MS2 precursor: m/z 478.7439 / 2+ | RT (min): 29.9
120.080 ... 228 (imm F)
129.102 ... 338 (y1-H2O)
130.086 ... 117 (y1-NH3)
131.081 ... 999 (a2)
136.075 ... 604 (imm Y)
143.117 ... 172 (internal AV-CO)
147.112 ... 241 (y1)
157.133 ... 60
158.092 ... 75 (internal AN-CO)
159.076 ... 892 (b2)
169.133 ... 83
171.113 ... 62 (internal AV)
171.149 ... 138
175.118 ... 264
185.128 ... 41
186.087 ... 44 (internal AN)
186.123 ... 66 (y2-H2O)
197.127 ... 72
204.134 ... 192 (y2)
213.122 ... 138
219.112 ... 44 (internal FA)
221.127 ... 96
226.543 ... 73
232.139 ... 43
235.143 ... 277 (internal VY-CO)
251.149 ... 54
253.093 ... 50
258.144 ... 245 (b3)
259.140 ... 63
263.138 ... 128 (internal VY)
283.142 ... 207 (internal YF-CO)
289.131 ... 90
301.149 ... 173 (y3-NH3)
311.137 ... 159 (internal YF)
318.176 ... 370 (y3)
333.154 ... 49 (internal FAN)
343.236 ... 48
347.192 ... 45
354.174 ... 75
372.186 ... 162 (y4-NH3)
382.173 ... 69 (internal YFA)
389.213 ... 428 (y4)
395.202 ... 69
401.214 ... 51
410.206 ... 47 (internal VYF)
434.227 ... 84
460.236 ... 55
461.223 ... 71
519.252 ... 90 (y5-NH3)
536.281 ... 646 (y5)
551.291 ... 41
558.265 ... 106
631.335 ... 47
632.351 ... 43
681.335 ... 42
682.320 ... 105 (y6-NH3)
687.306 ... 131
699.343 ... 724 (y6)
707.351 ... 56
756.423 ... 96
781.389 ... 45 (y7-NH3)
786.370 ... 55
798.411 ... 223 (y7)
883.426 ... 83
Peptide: SAVYFANGK - 0.99
Molecular formula: C44H65N11O13 | Calculated mass: 955.4763 Da | Bonds covered: 7 of 8 | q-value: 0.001 | From protein: Phosphotransacetylase (Ferpe_2063, H9UF16) | Protein's organism: Fervidobacterium pennivorans

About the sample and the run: The material is from Fervidobacterium pennivorans DSM 9078. The sample: strain: DSM 9078; genome: CP003260. Protease used: trypsin. Measured on Orbitrap Exploris 480.